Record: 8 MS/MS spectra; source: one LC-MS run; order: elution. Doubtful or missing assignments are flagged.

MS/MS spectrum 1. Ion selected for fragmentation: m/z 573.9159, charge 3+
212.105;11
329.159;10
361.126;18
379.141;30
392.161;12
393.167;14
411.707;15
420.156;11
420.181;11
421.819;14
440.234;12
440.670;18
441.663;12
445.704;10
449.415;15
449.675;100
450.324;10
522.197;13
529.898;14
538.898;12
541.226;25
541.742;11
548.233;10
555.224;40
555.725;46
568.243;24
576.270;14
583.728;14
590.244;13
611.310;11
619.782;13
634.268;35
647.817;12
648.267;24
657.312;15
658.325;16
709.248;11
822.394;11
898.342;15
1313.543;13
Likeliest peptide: N[Ammonia-loss]DGHYRGDPNWFMK (35%)
Peaks accounted for: 329.159 (internal-RGD); 392.161 (b7²⁺); 411.707 (y6²⁺); 440.670 (b8-H2O²⁺); 449.675 (b8²⁺); 555.224 (b10²⁺); 555.725 (b10²⁺+i); 568.243 (precursor-NH3³⁺); 611.310 (y4); 648.267 (b11²⁺); 657.312 (y10²⁺); 822.394 (y6); 898.342 (b8)

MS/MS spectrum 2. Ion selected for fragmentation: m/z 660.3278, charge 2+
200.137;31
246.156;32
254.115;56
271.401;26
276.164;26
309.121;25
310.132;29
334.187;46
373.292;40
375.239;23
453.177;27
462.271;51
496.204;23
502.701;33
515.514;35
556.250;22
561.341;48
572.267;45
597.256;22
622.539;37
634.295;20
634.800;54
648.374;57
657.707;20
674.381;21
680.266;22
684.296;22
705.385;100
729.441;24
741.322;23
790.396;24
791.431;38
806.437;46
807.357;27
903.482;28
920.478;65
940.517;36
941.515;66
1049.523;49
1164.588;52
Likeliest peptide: [Carbamyl]-INENTGSVSVTR (65%)
Peaks accounted for: 254.115 (b2-NH3); 276.164 (y2); 375.239 (y3); 462.271 (y4); 561.341 (y5); 597.256 (b5-H2O); 648.374 (y6); 705.385 (y7); 741.322 (b7-H2O); 806.437 (y8); 920.478 (y9); 1049.523 (y10)

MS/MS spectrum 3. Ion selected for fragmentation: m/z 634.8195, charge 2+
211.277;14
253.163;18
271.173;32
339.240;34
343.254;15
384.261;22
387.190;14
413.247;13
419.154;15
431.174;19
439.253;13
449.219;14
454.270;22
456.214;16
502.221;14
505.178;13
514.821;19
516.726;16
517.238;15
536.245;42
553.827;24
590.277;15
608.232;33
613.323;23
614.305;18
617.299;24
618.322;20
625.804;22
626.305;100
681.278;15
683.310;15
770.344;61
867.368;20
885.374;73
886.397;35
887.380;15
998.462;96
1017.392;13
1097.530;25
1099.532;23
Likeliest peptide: K[Carbamyl]VLDSFSNGMK (80%) or [Carbamyl]-KVLDSFSNGMK (10%)
The site of the modification is ambiguous.
Peaks accounted for, taking the likeliest candidate: 253.163 (b2-H2O); 271.173 (b2); 384.261 (b3); 449.219 (y4); 536.245 (y5); 625.804 (precursor-H2O²⁺); 626.305 (precursor-NH3²⁺); 683.310 (y6); 770.344 (y7); 867.368 (y8-H2O); 885.374 (y8); 998.462 (y9); 1097.530 (y10)

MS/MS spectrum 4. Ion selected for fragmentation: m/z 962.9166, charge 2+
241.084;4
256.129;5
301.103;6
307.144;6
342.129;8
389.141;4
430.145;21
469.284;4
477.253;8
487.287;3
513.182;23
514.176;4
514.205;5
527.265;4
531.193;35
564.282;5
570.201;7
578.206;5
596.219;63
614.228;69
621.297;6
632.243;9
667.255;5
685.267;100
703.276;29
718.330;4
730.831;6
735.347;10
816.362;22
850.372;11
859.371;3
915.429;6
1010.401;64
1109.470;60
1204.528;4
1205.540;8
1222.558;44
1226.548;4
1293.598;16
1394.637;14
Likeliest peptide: no confident match

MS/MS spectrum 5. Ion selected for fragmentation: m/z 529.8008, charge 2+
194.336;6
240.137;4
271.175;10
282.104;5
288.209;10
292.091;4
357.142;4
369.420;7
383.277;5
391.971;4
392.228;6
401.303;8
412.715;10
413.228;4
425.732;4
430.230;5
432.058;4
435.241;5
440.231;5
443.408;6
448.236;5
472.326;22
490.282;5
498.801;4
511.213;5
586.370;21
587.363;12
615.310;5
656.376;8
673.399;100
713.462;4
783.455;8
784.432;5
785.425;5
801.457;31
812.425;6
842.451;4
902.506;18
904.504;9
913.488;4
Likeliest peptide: [Carbamyl]-LTQSNAILR (90%)
Peaks accounted for: 240.137 (b2-H2O); 271.175 (y2-NH3); 383.277 (y3-H2O); 392.228 (y7-H2O²⁺); 472.326 (y4); 586.370 (y5); 656.376 (y6-NH3); 673.399 (y6); 783.455 (y7-H2O); 784.432 (y7-NH3); 801.457 (y7); 902.506 (y8)

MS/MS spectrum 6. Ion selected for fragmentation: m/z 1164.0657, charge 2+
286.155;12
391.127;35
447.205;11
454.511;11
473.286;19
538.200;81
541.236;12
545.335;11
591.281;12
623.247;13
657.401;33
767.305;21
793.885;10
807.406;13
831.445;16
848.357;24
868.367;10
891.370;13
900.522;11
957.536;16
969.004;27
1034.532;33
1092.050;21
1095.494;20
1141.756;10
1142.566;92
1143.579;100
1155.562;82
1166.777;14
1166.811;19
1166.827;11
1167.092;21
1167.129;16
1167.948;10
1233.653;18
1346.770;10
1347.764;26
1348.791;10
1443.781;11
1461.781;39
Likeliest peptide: [Carbamyl]-TDMFQTVDLFEGKDLAAVQR (85%)
Peaks accounted for: 286.155 (y2-NH3); 391.127 (b3); 473.286 (y4); 538.200 (b4); 657.401 (y6); 767.305 (b6); 831.445 (y15²⁺); 848.357 (b7-H2O); 900.522 (y8); 957.536 (y9); 969.004 (y17²⁺); 1034.532 (y18²⁺); 1092.050 (y19²⁺); 1155.562 (precursor-NH3²⁺); 1233.653 (y11); 1443.781 (y13-H2O); 1461.781 (y13)

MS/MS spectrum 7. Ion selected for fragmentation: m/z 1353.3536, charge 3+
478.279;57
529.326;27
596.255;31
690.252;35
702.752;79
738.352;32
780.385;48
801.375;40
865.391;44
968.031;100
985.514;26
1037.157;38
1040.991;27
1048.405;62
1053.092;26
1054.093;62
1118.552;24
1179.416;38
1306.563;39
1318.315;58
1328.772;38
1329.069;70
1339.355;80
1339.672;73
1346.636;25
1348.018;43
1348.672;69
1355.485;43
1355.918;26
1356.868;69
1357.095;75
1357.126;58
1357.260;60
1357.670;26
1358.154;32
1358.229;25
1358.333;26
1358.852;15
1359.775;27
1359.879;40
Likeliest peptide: [Carbamyl]-FVPREEGPYEVEVTYDGIPVPGSPFSLEAVPPTKPSK (35%)
Peaks accounted for: 738.352 (b12²⁺); 801.375 (b6); 968.031 (y19²⁺); 1053.092 (y21²⁺); 1346.636 (b11)

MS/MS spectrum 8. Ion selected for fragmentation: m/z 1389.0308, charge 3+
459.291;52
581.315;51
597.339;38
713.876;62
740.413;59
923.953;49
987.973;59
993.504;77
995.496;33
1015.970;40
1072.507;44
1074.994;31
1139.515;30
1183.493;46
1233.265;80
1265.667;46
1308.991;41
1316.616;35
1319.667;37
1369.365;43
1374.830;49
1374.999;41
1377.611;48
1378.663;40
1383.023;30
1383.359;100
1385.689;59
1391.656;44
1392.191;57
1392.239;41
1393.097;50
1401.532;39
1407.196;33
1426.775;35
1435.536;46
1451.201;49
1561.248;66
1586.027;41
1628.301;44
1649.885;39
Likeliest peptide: QNLLQAAGNVGQASGELLQQIGESDTDPHFQDVLMQLAK via the M+1 peak (20%) or QNLLQAAGNVGQASGELLQQ[Deamidated]IGESDTDPHFQDVLMQLAK (5%) or QNLLQAAGNVGQASGELLQ[Deamidated]QIGESDTDPHFQDVLMQLAK (5%)
Peaks accounted for, taking the likeliest candidate: 459.291 (y4); 597.339 (b5); 713.876 (y12²⁺); 1015.970 (y18²⁺); 1072.507 (y19²⁺); 1265.667 (b13); 1383.023 (precursor-NH3³⁺); 1383.359 (precursor-NH3³⁺+i); 1426.775 (y12)

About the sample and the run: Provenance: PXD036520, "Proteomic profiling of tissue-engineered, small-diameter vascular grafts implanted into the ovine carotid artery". The sample analysed here came from Ovis aries. The protease used was trypsin. Instrument for these spectra: timsTOF Pro.